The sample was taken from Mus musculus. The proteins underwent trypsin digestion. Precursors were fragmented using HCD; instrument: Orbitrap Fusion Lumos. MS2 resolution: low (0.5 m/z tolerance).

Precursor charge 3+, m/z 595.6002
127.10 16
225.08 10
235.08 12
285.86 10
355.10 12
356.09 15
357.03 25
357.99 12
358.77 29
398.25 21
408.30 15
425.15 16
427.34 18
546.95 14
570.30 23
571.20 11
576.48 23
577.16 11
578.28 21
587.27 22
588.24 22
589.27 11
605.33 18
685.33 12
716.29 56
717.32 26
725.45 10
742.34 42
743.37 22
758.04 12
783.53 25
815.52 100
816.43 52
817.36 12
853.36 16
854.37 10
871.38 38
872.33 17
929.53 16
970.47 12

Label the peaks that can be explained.
398.25: y4 | 570.30: y6 +GD | 685.33: y7 +D | 742.34: y8 +G | 871.38: y9 +E | 970.47: y10 +V | 225.08: b2 +SH | 425.15: b4 +AE | 716.29: b6 +YQ | 358.77: b6^2 | 815.52: b7 +V | 408.30: b7^2 | 853.36: y9-H2O | 427.34: y9-H2O^2 | 571.20: y6 13C | 717.32: b6 13C | 743.37: y8 13C | 816.43: b7 13C | 854.37: y9-H2O 13C | 872.33: y9 13C

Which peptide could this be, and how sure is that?
* SHAEYQVVEGDGDGGHK	99%

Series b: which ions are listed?
b2, b4, b6 and b7.

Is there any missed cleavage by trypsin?
Missed sites: 0.

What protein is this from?
Periaxin (Prx, O55103), residues 1221 to 1237.